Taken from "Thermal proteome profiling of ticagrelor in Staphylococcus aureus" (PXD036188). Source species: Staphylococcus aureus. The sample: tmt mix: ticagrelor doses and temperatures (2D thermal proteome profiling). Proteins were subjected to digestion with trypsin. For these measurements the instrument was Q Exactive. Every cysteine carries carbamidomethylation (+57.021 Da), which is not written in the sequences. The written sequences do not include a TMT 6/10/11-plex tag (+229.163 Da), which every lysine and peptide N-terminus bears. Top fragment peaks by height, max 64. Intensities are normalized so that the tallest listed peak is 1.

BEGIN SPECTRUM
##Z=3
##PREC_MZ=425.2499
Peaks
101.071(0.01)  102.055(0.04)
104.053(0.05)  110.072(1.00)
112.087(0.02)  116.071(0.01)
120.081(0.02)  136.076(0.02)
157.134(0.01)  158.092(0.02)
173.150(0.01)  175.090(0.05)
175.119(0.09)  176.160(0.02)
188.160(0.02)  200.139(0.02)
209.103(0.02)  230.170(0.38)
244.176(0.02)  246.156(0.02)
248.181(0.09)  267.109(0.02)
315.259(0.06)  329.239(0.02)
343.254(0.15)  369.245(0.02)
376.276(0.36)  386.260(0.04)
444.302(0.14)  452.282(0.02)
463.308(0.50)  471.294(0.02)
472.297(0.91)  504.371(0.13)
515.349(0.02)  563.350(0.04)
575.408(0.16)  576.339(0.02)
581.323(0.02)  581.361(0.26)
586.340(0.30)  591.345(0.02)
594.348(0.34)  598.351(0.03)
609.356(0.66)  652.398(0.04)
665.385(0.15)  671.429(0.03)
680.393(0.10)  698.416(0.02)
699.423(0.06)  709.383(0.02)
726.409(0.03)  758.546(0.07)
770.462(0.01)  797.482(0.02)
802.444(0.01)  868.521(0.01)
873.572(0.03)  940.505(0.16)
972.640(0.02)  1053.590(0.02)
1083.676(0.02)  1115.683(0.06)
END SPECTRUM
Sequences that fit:
  LEHAMSK, probability 99%
PTMs: only the fixed ones; Molecular formula: C50[13C]8H98N12[15N]2O15S; Calculated monoisotopic mass: 1272.7266 Da; Precursor error: +1.0 ppm; Bond coverage: 6 of 6; Precursor neutral mass: 1272.728 Da
Peak assignments:
E immonium 102.055
M immonium 104.053
H immonium 110.072
internal-HA 209.103
intact tag 230.170
internal-EH 267.109
a1 315.259
b1 343.254
y1 376.276
a2 444.302
y2 463.308
b2 472.297
y3-H2O 576.339
a3 581.361
b3-H2O 591.345
y3 594.348
b3 609.356
a4 652.398
y4 665.385
b4 680.393
y5 802.444